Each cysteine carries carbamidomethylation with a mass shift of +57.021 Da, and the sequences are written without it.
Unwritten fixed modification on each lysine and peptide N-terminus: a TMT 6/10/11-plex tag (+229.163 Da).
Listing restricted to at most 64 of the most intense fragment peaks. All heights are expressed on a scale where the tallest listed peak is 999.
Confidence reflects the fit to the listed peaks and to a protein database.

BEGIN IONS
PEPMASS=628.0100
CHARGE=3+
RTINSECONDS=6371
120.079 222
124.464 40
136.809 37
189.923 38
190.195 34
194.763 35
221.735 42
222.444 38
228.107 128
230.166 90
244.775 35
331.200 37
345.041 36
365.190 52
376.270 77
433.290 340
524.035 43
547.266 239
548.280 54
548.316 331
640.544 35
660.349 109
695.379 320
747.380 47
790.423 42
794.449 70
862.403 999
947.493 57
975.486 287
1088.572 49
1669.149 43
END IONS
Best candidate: GMELSDLIVFN(+0.98)GK, 0.99
Chemical formula: C79[13C]8H142N16[15N]2O25S | Monoisotopic mass: 1881.0323 Da | Backbone bonds with an ion: 10 of 12 | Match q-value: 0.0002 | Organism: Mus musculus | Residues the ladder does not order: G1-E3
What each peak is: 376.270 y1, 433.290 y2, 548.316 y3, 695.379 y4, 794.449 y5, 547.266 b3, 660.349 b4, 747.380 b5, 862.403 b6, 975.486 b7, 1088.572 b8, 947.493 a7, 120.079 Imm-F, 230.166 tag ion

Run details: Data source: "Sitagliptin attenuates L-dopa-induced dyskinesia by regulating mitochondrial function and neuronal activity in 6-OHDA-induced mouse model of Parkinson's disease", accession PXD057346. Source species: Mus musculus. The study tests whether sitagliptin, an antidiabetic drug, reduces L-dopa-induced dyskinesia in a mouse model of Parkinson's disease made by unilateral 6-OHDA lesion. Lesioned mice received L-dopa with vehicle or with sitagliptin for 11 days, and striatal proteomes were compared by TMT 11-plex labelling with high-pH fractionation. Experimental condition: run type: fraction series; material: striatum; mixed conditions: vehicle + L-dopa and sitagliptin + L-dopa; fraction: fraction 05. The digestion used trypsin. The instrument in this experiment was Orbitrap Exploris 240; ions were fragmented by HCD.